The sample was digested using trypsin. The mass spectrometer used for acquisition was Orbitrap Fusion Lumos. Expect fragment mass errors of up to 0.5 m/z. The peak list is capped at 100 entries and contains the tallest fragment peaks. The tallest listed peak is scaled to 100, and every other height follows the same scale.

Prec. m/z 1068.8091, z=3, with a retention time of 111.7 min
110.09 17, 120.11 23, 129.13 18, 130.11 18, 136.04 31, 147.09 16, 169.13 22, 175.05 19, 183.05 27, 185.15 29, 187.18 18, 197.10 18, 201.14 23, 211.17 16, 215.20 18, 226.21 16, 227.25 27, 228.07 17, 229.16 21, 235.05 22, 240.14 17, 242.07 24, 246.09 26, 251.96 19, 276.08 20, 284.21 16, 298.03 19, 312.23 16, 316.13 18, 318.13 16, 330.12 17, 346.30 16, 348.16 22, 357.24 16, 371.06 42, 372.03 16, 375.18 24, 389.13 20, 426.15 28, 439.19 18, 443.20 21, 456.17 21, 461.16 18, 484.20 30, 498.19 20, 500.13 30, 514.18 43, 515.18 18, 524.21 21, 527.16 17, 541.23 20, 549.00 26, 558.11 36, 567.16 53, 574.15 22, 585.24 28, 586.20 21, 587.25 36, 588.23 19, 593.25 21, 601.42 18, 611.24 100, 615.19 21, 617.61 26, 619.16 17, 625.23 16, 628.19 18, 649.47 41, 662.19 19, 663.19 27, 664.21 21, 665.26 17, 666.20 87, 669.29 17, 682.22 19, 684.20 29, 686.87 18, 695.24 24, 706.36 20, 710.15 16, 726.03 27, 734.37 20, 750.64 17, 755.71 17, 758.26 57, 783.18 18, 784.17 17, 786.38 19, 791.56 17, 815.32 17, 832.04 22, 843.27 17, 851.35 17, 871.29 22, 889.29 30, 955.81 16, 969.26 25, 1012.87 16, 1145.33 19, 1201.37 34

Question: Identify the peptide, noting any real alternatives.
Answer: IQEM(ox)HM(ox)LTVNC(cam)LC(cam)DLIDNTLFPHQDD
ID confidence: near certain, 99%

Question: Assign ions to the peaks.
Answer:
mz,ion
110.09,imm. H
120.11,imm. F
242.07,b2+
371.06,b3+
500.13,b4-H2O+
514.18,y4+
515.18,y4+ isotope
558.11,b9++
611.24,y5+
695.24,b11++
758.26,y6+
832.04,b13++
871.29,y7+
889.29,b14++
1201.37,y10+

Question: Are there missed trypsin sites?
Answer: No missed sites.

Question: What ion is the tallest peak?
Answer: m/z 611.24 is y5+: the last 5 residues (PHQDD), charge 1+.

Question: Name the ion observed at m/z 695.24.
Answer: The ion b11++ gives the peak at m/z 695.24; it corresponds to the first 11 residues (IQEMHMLTVNC), charge 2+.

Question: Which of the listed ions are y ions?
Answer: y4, y5, y6, y7 and y10.